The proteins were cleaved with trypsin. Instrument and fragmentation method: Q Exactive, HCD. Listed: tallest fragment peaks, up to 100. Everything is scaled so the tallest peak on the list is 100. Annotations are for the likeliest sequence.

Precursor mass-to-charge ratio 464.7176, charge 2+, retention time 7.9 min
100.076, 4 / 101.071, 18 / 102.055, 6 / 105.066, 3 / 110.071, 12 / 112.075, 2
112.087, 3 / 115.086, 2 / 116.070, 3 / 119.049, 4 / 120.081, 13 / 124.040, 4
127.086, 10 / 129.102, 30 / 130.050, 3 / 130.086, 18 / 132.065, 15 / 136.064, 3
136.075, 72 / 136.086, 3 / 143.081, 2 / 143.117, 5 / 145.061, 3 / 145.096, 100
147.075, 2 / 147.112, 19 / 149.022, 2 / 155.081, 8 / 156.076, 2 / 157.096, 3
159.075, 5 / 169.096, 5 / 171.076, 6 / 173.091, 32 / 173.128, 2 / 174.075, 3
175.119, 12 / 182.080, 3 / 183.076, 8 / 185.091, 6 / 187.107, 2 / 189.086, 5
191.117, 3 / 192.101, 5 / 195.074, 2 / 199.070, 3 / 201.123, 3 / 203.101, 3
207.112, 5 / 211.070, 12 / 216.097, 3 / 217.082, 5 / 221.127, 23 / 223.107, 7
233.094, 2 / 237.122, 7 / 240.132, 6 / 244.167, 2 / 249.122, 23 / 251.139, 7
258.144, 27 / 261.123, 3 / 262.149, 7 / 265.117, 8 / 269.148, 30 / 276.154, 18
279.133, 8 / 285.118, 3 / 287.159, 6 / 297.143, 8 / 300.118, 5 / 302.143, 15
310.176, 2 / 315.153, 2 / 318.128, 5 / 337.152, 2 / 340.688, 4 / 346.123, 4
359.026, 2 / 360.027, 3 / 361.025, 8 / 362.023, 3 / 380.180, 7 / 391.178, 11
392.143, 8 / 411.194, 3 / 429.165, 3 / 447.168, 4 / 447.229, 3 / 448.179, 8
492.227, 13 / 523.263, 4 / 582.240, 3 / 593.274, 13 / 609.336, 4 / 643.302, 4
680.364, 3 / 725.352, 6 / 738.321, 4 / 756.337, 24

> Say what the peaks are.
147.112	y_1
276.154	y_2
391.178	y_3
492.227	y_4
593.274	y_5
297.143	y_5 2+
756.337	y_6
173.091	b_2
129.102	y_1-H2O
130.086	y_1-NH3
258.144	y_2-H2O
738.321	y_6-H2O
155.081	b_2-H2O
145.096	a_2
185.091	int(TT-H2O)
189.086	int(TD-CO)
199.070	int(TD-H2O)
203.101	int(TT)
217.082	int(TD)
237.122	int(YT-CO)
265.117	int(YT)
300.118	int(TTD-H2O)
318.128	int(TTD)
346.123	int(TDE)
447.168	int(TTDE)
102.055	E immonium
136.075	Y immonium

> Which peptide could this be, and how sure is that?
TAYTTDEK (99%)

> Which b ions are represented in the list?
b2.

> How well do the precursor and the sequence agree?
+2.3 ppm, based on a calculated m/z of 464.7165.

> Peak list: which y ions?
y1, y2, y3, y4, y5 and y6.